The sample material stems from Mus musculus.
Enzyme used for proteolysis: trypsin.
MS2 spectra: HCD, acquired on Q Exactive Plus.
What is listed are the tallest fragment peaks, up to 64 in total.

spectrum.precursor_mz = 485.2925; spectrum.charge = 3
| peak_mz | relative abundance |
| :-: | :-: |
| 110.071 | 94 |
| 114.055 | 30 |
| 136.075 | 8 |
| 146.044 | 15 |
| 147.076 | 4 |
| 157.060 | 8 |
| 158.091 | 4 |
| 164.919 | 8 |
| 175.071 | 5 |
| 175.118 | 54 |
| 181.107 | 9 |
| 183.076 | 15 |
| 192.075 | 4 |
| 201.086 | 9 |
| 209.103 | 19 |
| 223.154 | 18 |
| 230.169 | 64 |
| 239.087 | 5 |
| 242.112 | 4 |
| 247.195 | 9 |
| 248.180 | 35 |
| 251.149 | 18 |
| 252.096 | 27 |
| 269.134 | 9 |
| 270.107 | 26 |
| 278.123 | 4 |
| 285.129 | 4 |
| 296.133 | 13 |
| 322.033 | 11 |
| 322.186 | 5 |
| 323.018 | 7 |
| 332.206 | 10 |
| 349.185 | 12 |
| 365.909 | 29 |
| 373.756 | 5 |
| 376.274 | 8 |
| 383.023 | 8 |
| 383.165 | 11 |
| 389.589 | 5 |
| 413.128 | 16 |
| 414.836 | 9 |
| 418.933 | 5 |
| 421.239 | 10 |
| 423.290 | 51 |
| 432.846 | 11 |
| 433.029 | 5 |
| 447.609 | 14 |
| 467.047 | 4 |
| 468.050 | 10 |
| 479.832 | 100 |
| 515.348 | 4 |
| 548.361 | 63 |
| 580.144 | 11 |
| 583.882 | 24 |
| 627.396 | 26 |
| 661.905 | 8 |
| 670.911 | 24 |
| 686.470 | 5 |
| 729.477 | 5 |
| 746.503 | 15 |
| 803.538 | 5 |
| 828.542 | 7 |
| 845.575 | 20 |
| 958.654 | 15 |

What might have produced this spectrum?
(ac)-ASSAHLVTIK(tmt)R [very strong]

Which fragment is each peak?
175.12  y1+
746.50  y4+
373.76  y4++
845.58  y5+
423.29  y5++
958.65  y6+
479.83  y6++
548.36  y7++
583.88  y8++
389.59  y8+++
627.40  y9++
670.91  y10++
447.61  y10+++
114.06  b1+
201.09  b2+
158.09  y1-NH3+
515.35  y2-NH3+
729.48  y4-NH3+
828.54  y5-NH3+
661.91  y10-H2O++
183.08  b2-H2O+
270.11  b3-H2O+
147.08  internal SS-CO
157.06  internal SS-H2O
175.07  internal SS
181.11  internal AH-CO
209.10  internal AH
223.15  internal HL-CO
251.15  internal HL
278.12  internal SAH-H2O
296.13  internal SAH
322.19  internal AHL
383.17  internal SSAH
110.07  immonium H
230.17  whole tag